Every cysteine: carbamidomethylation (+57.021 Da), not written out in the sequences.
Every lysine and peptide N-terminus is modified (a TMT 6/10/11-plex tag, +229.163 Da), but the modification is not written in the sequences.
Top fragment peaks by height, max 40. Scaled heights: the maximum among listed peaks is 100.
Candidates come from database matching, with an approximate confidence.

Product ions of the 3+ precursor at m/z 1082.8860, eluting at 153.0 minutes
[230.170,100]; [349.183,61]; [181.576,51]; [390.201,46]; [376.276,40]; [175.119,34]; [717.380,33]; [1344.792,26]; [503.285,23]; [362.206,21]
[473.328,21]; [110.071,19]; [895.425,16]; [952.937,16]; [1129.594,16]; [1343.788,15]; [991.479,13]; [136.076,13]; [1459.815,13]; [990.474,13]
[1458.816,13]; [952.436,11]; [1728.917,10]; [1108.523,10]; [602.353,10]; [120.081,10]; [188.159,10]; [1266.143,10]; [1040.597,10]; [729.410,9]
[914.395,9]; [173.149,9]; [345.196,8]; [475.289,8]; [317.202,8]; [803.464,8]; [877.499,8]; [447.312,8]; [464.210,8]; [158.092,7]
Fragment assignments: 175.119: y1+ +R; 349.183: y3+ +SS; 464.210: y4+ +D; 803.464: y7+ +LLL; 1343.788: y12+; 1458.816: y13+ +D; 390.201: b1+ +C; 503.285: b2+ +L; 602.353: b3+ +V; 717.380: b4+ +D; 990.474: b7+ +ASD; 952.436: b16++; 158.092: y1-NH3+; 362.206: a1+; 475.289: a2+; 230.170: tag ion; 952.937: b16++ M+1; 991.479: b7+ M+1; 1459.815: y13+ M+1
Top candidate: CLVDASDTSQGRGPDDLQSLVLLLDSSR - strong
Elemental formula: C132[13C]4H229N38[15N]O50S
Precursor mass error: -1.2 ppm
Bond coverage: 11 of 27
Protein's organism: Mus musculus

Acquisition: Taxonomy: Mus musculus. Recorded for this sample: strain: C57BL/6J background; material: hippocampus; time: postnatal day 20; extract: total proteome (phospho-enrichment flow-through), high-pH reversed-phase fraction; tmt mix: 5 control and 5 Ndr1/2 double knockout hippocampi; fraction: high-pH fraction 4. Cleaved with trypsin. Tandem mass spectra were obtained on Orbitrap Eclipse by means of HCD fragmentation.